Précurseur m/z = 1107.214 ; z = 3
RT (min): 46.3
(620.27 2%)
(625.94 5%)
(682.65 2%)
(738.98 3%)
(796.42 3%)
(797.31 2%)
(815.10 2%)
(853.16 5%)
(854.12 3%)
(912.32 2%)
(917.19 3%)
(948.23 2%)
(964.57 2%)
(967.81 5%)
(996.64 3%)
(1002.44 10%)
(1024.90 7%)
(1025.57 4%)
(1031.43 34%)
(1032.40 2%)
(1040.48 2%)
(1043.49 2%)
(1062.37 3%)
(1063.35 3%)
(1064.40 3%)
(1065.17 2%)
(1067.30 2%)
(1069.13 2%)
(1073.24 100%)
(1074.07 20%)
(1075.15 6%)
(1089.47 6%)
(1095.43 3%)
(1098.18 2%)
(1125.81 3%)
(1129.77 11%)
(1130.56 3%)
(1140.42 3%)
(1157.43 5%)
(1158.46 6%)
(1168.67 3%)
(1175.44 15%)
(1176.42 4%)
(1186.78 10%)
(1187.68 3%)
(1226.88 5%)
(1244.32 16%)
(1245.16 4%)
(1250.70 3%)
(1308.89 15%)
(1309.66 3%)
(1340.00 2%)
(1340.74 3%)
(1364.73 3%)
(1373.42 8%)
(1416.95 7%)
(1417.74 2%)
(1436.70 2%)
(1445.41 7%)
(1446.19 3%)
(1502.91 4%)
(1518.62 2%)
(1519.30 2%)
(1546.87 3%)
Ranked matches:
  DLSN(deam)GSEEDNLPNTQLDLLGNDYLVSKQVK	90%
Chemical formula: C141H227N37O55
Intensity explained: 64%
Bonds covered: 14 of 29
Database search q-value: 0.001
Measured neutral mass: 3318.620 Da
Residues the ladder does not order: D1-L2, P12-T14, L16-L19, G20-D22, Y23-K30
Peak annotations:
m/z 964.57: y8
m/z 1250.70: y11
m/z 853.16: y15^2
m/z 917.19: y16^2
m/z 1073.24: y19^2
m/z 1129.77: y20^2
m/z 1186.78: y21^2
m/z 1244.32: y22^2
m/z 1308.89: y23^2
m/z 1373.42: y24^2
m/z 1416.95: y25^2
m/z 1445.41: y26^2
m/z 1502.91: y27^2
m/z 1002.44: y27^3
m/z 1031.43: y28^3
m/z 948.23: b9
m/z 1062.37: b10
m/z 1175.44: b11
m/z 1157.43: b11-H2O
m/z 1158.46: b11-NH3
m/z 1176.42: b11 iso1

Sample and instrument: MS/MS on Orbitrap Fusion ETD, fragmentation by CID. Low-resolution MS/MS; allow 0.5 m/z on fragment masses. No biological sample was used; the peptides were synthesised.